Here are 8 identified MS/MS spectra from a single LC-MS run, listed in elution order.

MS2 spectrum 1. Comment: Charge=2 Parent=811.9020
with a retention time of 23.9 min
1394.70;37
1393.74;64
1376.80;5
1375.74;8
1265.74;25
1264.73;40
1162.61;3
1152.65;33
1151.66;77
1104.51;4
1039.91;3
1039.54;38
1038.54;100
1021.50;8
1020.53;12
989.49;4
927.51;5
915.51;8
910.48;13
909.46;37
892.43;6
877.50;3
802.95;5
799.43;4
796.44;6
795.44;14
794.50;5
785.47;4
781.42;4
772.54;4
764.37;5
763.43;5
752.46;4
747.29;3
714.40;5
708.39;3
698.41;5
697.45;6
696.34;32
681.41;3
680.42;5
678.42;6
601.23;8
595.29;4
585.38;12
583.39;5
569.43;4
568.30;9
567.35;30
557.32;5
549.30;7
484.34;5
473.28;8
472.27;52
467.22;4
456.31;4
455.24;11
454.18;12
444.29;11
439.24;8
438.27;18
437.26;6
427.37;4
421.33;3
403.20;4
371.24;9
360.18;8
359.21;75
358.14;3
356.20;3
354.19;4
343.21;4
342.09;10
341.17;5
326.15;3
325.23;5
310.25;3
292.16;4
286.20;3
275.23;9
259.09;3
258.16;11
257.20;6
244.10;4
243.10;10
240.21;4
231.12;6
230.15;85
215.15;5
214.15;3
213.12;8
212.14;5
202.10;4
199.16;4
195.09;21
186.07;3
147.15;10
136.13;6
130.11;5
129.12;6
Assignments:
mz,ion
1038.54,y8
230.15,b2
1151.66,y9
359.21,b3
1393.74,y11
472.27,b4
1264.73,y10
1039.54,y8 isotope
1394.70,y11 isotope
909.46,y7
1152.65,y9 isotope
696.34,y5
567.35,y4 or b5-H2O
1265.74,y10 isotope
438.27,y3
795.44,y6
454.18,b4-H2O
585.38,b5
1020.53,y8-H2O
444.29,a4
258.16,y2-NH3
342.09,b3-NH3
147.15,y1
275.23,y2
213.12,b2-NH3
360.18,b3 isotope
1375.74,y11-H2O
473.28,b4 isotope
549.30,y4-H2O
796.44,y6 isotope
136.13,Imm-Y
257.20,y2-H2O
892.43,y7-NH3
129.12,y1-H2O
678.42,y5-H2O
927.51,b8
802.95,p-H2O++
714.40,b6
212.14,b2-H2O
341.17,b3-H2O
557.32,a5
202.10,a2
421.33,y3-NH3
Call: TQELIENVEEYQK
Confidence: confident, 99%
Error: +3.6 ppm
Bonds covered: 10 of 12
Protein: Short-chain dehydrogenase/reductase SDR (Nmar_0173, A9A1U8)
Protein positions: 159-171
Residues whose order the peaks leave open: T1-Q2

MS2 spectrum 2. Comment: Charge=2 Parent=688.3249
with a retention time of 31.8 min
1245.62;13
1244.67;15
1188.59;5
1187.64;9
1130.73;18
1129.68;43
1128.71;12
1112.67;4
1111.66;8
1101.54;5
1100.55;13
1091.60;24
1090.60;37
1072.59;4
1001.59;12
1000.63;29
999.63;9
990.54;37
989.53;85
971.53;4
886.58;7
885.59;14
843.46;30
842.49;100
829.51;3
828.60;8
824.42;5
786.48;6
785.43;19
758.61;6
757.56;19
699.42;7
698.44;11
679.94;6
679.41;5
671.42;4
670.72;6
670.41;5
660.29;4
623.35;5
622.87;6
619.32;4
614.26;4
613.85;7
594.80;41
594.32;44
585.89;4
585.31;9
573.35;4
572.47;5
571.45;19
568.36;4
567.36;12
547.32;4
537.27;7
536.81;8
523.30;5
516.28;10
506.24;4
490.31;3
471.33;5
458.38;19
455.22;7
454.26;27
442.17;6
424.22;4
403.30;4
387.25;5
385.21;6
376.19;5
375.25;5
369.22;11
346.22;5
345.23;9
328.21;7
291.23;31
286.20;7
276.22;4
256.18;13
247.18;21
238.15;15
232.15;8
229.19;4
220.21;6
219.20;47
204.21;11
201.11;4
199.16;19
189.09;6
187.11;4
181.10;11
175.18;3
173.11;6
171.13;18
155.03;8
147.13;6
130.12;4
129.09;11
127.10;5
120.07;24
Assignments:
mz,ion
842.49,y8
989.53,y9
594.32,y11++
1090.60,y10
990.54,y9 isotope
291.23,y3
843.46,y8 isotope
454.26,y4
1091.60,y10 isotope
120.07,Imm-F
785.43,y7
171.13,b2-H2O
1244.67,y12
1245.62,y12 isotope
567.36,y5
369.22,b4-H2O
129.09,y1-H2O
698.44,y6
204.21,y2
516.28,b5-H2O
1187.64,y11
585.31,y11-H2O++
536.81,y10-H2O++
455.22,y4 isotope
286.20,b3
622.87,y12++
147.13,y1
786.48,y7 isotope
189.09,b2
679.41,p-H2O++
387.25,b4
1188.59,y11 isotope
824.42,y8-H2O
568.36,y5 isotope
187.11,y2-NH3
660.29,b7-H2O
971.53,y9-H2O
1072.59,y10-H2O
506.24,a5
Call: MGPTFGSMLYSGK
Confidence: confident, 99%
Error: +2.9 ppm
Bonds covered: 12 of 12
Protein: Thiamine thiazole synthase (thi4, A9A485)
Protein positions: 245-257
Residues whose order the peaks leave open: none

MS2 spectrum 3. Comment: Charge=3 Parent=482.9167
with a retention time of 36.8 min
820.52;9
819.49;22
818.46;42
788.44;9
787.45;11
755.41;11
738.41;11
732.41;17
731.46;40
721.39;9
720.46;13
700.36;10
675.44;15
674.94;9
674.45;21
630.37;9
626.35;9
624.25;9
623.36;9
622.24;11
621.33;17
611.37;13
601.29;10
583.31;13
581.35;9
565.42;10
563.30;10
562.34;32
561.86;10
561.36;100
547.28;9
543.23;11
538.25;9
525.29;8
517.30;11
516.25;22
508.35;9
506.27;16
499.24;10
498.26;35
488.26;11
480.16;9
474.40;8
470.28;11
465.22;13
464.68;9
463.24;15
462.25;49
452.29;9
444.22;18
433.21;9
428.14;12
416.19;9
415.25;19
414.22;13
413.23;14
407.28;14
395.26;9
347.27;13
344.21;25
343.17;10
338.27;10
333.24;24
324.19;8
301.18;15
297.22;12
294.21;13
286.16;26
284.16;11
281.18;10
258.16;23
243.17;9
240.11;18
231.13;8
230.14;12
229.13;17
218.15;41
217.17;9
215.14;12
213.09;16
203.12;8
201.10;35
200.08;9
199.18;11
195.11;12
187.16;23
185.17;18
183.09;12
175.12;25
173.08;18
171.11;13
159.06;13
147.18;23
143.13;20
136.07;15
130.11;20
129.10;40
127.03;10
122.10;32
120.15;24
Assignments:
mz,ion
561.36,y5
462.25,y4
818.46,y8
218.15,y2
129.10,y1-H2O
731.46,y7
498.26,b5-H2O
286.16,b3
333.24,y3
258.16,a3
147.18,y1
516.25,b5
819.49,y8 isotope
674.45,y6
415.25,b4
173.08,b2
732.41,y7 isotope
463.24,y4 isotope
611.37,b6-H2O
499.24,b5-H2O isotope
581.35,y11++
Call: DGLETISGIVEDAK
Confidence: confident, 99%
Error: +2.3 ppm
Bonds covered: 12 of 13
Protein: Aldehyde dehydrogenase (Nmar_1608, A9A626)
Protein positions: 287-300
Residues whose order the peaks leave open: D1-G2

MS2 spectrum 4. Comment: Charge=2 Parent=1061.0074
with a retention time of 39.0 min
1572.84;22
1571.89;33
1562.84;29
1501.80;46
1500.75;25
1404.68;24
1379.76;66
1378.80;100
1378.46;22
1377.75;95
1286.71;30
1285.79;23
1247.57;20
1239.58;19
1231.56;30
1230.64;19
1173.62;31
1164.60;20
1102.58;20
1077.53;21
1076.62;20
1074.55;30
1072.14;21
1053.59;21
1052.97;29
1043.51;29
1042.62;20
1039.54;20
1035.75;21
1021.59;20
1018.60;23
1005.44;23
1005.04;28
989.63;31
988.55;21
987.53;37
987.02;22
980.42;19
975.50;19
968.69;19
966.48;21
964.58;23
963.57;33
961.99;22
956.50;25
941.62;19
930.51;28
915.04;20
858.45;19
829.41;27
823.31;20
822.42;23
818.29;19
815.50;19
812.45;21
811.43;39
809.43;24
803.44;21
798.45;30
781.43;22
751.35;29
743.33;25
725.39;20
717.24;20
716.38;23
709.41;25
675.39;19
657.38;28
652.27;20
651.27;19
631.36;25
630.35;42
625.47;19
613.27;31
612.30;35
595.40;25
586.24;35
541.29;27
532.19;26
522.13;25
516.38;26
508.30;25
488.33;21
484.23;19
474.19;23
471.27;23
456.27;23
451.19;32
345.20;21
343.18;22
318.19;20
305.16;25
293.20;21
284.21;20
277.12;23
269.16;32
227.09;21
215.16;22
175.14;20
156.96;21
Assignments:
mz,ion
1571.89,y15
451.19,b4
532.19,b5-H2O
508.30,y4
1500.75,y14
595.40,y5
1285.79,y11
1572.84,y15 isotope
345.20,y3
725.39,y6-NH3
Call: ASYEVAGGTIAETEFSYTPK
Confidence: probable, 90%
Error: +2.5 ppm
Bonds covered: 7 of 19
Protein: PEFG-CTERM sorting domain-containing protein (Nmar_0342, A9A454)
Protein positions: 90-109
Residues whose order the peaks leave open: A1-E4, G7-T9, I10-F15, T18-K20

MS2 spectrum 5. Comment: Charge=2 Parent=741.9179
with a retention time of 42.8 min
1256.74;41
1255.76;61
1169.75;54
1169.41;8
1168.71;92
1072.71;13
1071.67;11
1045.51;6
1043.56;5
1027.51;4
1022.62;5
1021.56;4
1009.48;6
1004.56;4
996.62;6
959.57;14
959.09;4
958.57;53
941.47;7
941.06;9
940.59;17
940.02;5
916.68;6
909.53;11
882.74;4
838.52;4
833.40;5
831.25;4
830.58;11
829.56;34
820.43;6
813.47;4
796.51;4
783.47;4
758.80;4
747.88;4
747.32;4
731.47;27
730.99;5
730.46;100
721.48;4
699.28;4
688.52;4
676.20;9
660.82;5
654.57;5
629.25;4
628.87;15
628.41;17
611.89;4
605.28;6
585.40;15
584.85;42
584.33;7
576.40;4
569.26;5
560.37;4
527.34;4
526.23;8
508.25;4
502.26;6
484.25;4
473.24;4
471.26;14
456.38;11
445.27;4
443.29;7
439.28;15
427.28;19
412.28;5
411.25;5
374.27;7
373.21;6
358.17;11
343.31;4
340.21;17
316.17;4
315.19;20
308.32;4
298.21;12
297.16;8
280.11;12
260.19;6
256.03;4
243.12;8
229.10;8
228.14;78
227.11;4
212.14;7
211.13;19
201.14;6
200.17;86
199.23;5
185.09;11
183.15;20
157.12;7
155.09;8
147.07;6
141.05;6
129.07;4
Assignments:
mz,ion
730.46,y6
1168.71,y10
200.17,a2
228.14,b2
1255.76,y11
958.57,y8
584.85,y10++
1256.74,y11 isotope
829.56,y7
315.19,b3
211.13,b2-NH3
628.41,y11++
940.59,y8-H2O
298.21,b3-NH3
1071.67,y9
830.58,y7 isotope
297.16,b3-H2O
260.19,y2
147.07,y1
412.28,b4
833.40,b8-NH3
508.25,b5-NH3
Call: NISPIEVPMEIIK
Confidence: confident, 99%
Error: +3.3 ppm
Bonds covered: 8 of 12
Protein: Copper resistance D domain protein (Nmar_1652, A9A1N3)
Protein positions: 508-520
Residues whose order the peaks leave open: N1-I2, P8-I11

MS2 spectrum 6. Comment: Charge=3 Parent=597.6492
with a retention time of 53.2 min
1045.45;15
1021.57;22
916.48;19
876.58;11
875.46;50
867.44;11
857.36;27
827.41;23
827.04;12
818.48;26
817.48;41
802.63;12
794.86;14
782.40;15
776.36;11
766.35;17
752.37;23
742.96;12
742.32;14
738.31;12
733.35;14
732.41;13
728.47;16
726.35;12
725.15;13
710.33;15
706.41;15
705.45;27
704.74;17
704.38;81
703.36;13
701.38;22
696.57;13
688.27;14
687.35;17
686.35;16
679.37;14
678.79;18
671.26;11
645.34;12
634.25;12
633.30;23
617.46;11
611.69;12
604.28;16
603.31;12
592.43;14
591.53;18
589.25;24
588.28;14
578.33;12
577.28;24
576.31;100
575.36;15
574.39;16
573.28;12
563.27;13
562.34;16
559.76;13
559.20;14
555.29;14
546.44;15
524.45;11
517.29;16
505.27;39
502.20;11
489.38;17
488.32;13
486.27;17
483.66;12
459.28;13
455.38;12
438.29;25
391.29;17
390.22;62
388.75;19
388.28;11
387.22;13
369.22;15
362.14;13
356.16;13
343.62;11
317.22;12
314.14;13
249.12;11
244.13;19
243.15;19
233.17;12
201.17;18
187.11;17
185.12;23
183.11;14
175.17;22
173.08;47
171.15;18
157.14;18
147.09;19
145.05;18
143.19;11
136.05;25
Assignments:
mz,ion
576.31,y6
704.38,y7
390.22,y4
875.46,b8
173.08,b2
817.48,y8
505.27,y5
818.48,y8 isotope
438.29,b8++
577.28,y6 isotope
633.30,b6
175.17,y1
701.38,b13++
916.48,y9
157.14,y1-H2O
391.29,y4 isotope
486.27,b5
687.35,y7-NH3
686.35,y7-H2O
728.47,b7-H2O
1045.45,y10
369.22,b4-H2O
387.22,b4
634.25,b6 isotope
876.58,b8 isotope
Call: TAVDVFIEVLQADGGTR
Confidence: confident, 99%
Error: +2.6 ppm
Bonds covered: 12 of 16
Protein: Exosome complex component Rrp41 (rrp41, A9A5C9)
Protein positions: 121-137
Residues whose order the peaks leave open: T1-A2, V3-D4, G14-T16

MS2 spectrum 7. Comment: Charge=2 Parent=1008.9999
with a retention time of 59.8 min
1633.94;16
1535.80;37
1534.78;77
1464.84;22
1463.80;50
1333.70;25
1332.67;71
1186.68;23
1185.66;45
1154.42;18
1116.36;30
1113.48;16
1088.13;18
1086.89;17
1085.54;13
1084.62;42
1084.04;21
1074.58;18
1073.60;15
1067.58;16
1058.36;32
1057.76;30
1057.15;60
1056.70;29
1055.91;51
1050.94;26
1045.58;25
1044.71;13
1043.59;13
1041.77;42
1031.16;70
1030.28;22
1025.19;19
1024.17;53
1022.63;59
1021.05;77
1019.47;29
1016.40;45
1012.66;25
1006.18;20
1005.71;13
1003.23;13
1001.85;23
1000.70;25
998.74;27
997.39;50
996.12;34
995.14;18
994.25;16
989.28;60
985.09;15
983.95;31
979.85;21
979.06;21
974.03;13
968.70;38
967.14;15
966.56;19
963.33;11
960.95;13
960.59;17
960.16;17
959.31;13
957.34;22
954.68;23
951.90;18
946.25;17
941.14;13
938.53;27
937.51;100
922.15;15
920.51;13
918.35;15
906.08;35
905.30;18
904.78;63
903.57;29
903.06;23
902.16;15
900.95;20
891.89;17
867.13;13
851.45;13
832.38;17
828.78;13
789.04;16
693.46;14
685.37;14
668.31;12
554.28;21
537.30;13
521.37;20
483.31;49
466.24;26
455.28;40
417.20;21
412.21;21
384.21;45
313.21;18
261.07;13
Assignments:
mz,ion
937.51,y8
1534.78,y13
1332.67,y11
1463.80,y12
483.31,b5
1185.66,y10
384.21,b4
1084.62,y9
455.28,a5
1535.80,y13 isotope
938.53,y8 isotope
466.24,b5-NH3
1333.70,y11 isotope
1186.68,y10 isotope
1464.84,y12 isotope
554.28,b6
521.37,y4
832.38,b8
1067.58,y9-NH3
1633.94,y14
685.37,b7
693.46,y6
1085.54,y9 isotope
537.30,b6-NH3
920.51,y8-NH3
261.07,y2
668.31,b7-NH3
Call: APTNVAMFTFPFGDLFNK
Confidence: confident, 99%
Error: +1.8 ppm
Bonds covered: 10 of 17
Protein: Branched-chain-amino-acid aminotransferase (ilvE, A9A316)
Protein positions: 117-134
Residues whose order the peaks leave open: A1-N4, P11-F12, G13-D14, L15-F16, N17-K18

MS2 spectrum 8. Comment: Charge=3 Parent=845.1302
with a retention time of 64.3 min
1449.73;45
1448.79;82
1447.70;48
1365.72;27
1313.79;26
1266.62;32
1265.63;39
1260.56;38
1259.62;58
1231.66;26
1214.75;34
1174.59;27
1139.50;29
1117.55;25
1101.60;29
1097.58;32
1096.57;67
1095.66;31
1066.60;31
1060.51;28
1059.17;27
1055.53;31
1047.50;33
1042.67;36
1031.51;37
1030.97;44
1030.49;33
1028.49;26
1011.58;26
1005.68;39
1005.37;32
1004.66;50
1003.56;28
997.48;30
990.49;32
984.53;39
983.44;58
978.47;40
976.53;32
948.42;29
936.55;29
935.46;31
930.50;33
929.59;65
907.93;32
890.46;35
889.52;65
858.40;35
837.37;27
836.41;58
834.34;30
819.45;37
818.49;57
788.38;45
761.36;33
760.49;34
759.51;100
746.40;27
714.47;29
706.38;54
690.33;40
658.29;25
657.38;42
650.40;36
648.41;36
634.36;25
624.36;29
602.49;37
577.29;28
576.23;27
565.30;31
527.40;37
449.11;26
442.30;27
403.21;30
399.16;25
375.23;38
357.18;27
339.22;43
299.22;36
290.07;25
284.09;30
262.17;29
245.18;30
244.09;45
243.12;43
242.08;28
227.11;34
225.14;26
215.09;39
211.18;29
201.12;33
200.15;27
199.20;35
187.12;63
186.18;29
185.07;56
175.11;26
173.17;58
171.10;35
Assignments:
mz,ion
759.51,y7
929.59,y9
244.09,y2
690.33,b12++
1265.63,b11
1042.67,y10
199.20,a2
858.40,y8
760.49,y7 isotope
227.11,b2
1266.62,b11 isotope
565.30,y5
624.36,b11-H2O++
1003.56,b9
746.40,b13++
Call: LIFENGEAEFDLLLAVPPHIAPK
Confidence: probable, 90%
Error: +2.4 ppm
Bonds covered: 10 of 22
Protein: FAD-dependent pyridine nucleotide-disulphide oxidoreductase (Nmar_1785, A9A3Y1)
Protein positions: 230-252
Residues whose order the peaks leave open: F3-E9, F10-D11, H19-A21, P22-K23

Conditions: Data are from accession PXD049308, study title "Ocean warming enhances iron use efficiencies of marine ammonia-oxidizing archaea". This sample is of Nitrosopumilus maritimus SCM1 origin. Experimental condition: strain: SCM1; material: whole cells; medium: trace metal clean medium with 1 mM ammonia. Protease for the digest: trypsin. The spectra were recorded on Orbitrap Fusion. MS2 resolution: low (0.5 m/z tolerance).